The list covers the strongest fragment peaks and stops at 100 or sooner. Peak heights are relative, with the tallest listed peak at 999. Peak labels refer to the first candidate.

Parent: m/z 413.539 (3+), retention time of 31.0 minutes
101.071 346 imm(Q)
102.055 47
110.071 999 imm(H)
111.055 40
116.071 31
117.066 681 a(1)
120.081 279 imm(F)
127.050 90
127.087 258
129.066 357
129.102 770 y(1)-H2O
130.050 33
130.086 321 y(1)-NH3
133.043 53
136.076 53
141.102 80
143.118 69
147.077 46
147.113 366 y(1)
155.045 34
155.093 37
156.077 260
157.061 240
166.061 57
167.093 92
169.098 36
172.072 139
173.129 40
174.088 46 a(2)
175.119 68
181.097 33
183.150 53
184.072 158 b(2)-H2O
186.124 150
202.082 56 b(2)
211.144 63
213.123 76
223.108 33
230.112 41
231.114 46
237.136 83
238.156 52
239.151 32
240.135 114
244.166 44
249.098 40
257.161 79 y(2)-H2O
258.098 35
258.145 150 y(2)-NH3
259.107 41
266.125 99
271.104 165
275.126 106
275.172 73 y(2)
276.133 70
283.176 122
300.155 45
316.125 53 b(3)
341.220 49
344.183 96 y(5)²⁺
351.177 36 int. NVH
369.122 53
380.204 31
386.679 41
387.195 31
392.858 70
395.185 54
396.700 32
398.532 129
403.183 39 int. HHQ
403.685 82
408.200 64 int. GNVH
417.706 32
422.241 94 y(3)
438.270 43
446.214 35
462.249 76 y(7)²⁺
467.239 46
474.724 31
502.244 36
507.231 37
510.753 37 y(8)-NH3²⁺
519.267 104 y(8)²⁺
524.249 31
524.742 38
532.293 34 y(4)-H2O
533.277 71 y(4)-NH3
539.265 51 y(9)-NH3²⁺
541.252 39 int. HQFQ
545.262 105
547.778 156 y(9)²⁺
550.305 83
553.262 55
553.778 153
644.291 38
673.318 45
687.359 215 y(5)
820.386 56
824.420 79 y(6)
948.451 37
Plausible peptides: {"[Carbamidomethyl]-SGNVHHQFQK": 0.90}
Modifications: carbamidomethylation on the N-terminus; Elemental formula: C53H79N19O16; Theoretical neutral mass: 1237.5952 Da; Cleavages seen: 8 of 9; Measured neutral mass: 1237.595 Da

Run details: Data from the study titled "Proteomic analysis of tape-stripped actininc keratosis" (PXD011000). Origin (species): Homo sapiens. Peptides were generated by digestion with trypsin. The spectra come from Q Exactive, and fragmentation was by HCD.